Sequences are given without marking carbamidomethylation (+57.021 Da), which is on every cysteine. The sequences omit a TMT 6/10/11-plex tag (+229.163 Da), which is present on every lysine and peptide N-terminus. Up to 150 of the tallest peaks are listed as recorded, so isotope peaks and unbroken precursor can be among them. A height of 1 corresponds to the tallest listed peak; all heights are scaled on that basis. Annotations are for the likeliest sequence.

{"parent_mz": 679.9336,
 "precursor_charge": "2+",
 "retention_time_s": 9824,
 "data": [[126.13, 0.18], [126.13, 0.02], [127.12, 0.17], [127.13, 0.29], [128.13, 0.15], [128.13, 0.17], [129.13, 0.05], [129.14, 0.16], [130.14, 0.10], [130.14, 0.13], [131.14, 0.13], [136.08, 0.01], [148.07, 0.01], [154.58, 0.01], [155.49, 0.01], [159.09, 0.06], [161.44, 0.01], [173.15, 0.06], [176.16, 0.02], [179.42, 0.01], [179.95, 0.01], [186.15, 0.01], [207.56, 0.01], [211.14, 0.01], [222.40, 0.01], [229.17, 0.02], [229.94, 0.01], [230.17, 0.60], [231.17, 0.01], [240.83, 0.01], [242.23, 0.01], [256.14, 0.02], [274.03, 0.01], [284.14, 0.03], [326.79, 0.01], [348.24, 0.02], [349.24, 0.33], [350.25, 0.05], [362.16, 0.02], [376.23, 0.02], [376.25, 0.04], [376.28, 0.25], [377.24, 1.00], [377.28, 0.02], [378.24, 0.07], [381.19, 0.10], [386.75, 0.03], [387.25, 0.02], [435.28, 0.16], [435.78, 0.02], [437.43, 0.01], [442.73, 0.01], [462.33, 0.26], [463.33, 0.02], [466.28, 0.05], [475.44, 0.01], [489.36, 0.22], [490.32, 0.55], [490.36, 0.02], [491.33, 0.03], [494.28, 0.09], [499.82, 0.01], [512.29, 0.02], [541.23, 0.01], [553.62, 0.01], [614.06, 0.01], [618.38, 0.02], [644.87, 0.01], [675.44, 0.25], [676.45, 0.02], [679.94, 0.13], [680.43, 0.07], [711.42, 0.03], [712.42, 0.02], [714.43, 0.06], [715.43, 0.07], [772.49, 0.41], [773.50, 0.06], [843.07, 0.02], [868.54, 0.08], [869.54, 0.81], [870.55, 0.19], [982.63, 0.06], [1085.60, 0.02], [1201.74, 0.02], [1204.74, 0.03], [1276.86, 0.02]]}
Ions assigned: 126.13: tag reporter, 126.13: tag reporter, 127.12: tag reporter, 127.13: tag reporter, 128.13: tag reporter, 128.13: tag reporter, 129.13: tag reporter, 129.14: tag reporter, 130.14: tag reporter, 130.14: tag reporter, 131.14: tag reporter, 159.09: immonium W, 211.14: int(IP), 230.17: tag ion, 231.17: tag ion isotope, 256.14: int(PW-CO), 284.14: int(PW), 349.24: a1, 350.25: a1 isotope, 376.28: y1, 377.24: b1, 377.28: y1 isotope, 378.24: b1 isotope, 381.19: int(PPW), 386.75: y4++, 387.25: y4++ isotope, 435.28: y5++, 435.78: y5++ isotope, 462.33: a2, 463.33: a2 isotope, 489.36: y2, 490.32: b2, 490.36: y2 isotope, 491.33: b2 isotope, 494.28: int(IPPW), 675.44: y3, 676.45: y3 isotope, 679.94: prec++, 680.43: prec++ isotope, 772.49: y4, 773.50: y4 isotope, 869.54: y5, 870.55: y5 isotope, 982.63: y6
Likeliest peptide: FIPPWLK 0.99
Modified residues: only the fixed ones
Molecular formula: C64[13C]8H109N11[15N]2O12
Calculated monoisotopic mass: 1357.8528 Da
Bond coverage: 6 of 6
Protein match: Band 4.1-like protein 2 (EPB41L2, O43491)
Position in protein: 77-83

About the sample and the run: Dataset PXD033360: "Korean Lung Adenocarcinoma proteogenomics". The sample under study is from Homo sapiens. Conditions of this sample: material: lung tissue; clinical group: never-smoker lung adenocarcinoma without EGFR or ALK alteration; extract: tryptic peptides, high-pH reversed-phase fraction, global proteome; fraction: 12. Digest: trypsin. For these measurements the instrument was Q Exactive and fragmentation was done by HCD.